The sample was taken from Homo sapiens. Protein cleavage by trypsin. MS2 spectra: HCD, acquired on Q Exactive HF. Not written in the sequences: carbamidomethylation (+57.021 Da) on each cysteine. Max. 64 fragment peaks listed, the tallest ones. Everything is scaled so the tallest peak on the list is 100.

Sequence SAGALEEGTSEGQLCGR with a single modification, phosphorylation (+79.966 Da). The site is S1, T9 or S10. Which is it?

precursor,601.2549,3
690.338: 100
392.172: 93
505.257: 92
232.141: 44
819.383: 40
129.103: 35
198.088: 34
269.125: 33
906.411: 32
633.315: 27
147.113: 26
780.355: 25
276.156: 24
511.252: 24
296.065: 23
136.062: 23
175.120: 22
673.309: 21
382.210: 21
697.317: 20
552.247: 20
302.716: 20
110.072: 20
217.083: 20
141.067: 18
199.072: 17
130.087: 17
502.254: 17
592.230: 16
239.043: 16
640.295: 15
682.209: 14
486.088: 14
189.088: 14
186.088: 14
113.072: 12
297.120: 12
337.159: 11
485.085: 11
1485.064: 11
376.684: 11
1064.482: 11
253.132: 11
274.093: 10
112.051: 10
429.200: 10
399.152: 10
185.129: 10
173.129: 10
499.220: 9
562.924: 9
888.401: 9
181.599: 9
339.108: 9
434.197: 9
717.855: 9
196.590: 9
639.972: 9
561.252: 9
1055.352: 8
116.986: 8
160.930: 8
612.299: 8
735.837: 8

S[Phospho]AGALEEGTSEGQLCGR, modified at S1. b2 at 239.043, b3 at 296.065 and y10 at 1064.482 can be matched with the modification on S1, but not with it on T9. Take b2 at 239.043, b3 at 296.065 and y8 at 906.411: this evidence fits S1 and not S10.

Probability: 0.99
Fragment matches: {"175.12": "y1 +R", "232.14": "y2 +G", "392.17": "y3 +C", "196.59": "y3 2+", "505.26": "y4 +L", "253.13": "y4 2+", "633.32": "y5 +Q", "690.34": "y6 +G", "819.38": "y7 +E", "906.41": "y8 +S", "1064.48": "y10 +GT", "239.04": "b2 +S[Phospho]A", "296.07": "b3 +G", "673.31": "y6-NH3", "337.16": "y6-NH3 2+", "888.40": "y8-H2O", "141.07": "b2-H3PO4", "198.09": "b3-H3PO4", "269.13": "b4-H3PO4", "382.21": "b5-H3PO4", "511.25": "b6-H3PO4", "640.30": "b7-H3PO4", "697.32": "b8-H3PO4", "185.13": "internal AL", "186.09": "internal GQ", "189.09": "internal TS", "199.07": "internal SE-H2O", "217.08": "internal SE", "429.20": "internal LEEG"}